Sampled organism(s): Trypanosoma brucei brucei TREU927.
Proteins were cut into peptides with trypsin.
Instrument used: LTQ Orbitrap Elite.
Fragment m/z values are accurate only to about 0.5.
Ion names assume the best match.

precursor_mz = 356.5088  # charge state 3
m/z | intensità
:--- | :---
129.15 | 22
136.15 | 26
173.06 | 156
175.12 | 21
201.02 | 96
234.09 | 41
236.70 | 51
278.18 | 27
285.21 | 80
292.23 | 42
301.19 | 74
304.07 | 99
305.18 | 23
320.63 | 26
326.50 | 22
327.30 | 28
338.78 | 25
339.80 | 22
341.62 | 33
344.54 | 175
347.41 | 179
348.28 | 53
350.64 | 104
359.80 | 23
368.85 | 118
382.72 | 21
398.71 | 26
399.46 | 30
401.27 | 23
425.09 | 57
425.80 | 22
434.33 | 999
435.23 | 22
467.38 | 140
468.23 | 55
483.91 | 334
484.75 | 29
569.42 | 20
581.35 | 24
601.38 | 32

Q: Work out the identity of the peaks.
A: {"136.15": "imm Y", "173.06": "a2", "175.12": "y1", "201.02": "b2", "236.70": "b4^2+", "301.19": "b5^2+", "304.07": "y2", "347.41": "y5-H2O^2+", "350.64": "p-H2O^3+", "382.72": "b6^2+", "434.33": "y6^2+", "467.38": "y3", "468.23": "y3 isotope", "483.91": "y7^2+", "601.38": "b5"}

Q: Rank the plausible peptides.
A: TVRDEYER - very strong

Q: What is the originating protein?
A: Kinteoplast poly(A) polymerase complex 1 subunit (Tb11.01.7510, Q381K1), residues 143 to 150.

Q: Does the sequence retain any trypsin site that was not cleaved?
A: 1, namely after R3.

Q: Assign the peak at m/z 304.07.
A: m/z 304.07 is identified as y2, representing the last 2 residues (ER), charge 1+.